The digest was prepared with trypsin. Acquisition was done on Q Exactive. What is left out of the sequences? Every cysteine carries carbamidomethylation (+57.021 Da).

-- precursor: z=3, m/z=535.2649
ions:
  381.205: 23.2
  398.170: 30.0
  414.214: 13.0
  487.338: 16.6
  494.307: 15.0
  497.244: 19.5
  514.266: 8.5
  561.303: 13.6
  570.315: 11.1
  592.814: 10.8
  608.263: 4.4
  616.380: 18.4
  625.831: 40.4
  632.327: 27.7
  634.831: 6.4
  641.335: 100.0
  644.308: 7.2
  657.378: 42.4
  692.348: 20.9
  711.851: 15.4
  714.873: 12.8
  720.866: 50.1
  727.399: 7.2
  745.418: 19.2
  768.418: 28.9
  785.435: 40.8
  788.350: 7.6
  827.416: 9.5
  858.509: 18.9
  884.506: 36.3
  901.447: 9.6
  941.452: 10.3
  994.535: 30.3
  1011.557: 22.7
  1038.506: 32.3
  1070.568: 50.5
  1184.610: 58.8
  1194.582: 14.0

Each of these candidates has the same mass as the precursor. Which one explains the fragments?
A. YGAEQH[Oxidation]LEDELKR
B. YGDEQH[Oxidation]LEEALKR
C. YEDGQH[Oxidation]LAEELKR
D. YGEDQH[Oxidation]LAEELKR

B = YGDEQH[Oxidation]LEEALKR.

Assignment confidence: good, 90%
Matched peaks:
mz,ion
720.866,y12(2+)
625.831,y10-H2O(2+)
994.535,y8-NH3
1011.557,y8
692.348,y11(2+)
745.418,y6
858.509,y7
616.380,y5
487.338,y4
711.851,y12-H2O(2+)
561.303,y9-H2O(2+)
570.315,y9(2+)
727.399,y6-H2O
634.831,y10(2+)